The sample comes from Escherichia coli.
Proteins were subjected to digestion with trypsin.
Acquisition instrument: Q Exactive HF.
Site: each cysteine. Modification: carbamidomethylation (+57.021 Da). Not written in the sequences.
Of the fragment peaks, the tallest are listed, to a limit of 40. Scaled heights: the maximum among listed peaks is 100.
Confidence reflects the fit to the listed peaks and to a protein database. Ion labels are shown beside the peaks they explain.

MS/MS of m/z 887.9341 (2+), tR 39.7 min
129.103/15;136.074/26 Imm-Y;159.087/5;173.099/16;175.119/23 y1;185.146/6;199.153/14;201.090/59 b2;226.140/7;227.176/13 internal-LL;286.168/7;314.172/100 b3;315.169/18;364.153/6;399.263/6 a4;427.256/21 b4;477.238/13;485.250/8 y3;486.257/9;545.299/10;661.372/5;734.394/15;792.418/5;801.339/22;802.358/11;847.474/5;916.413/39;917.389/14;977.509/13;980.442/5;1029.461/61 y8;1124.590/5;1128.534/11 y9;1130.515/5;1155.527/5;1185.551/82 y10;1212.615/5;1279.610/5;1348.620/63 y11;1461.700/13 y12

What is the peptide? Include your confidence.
{"AELLYGVIDNSDFYR": "99%"}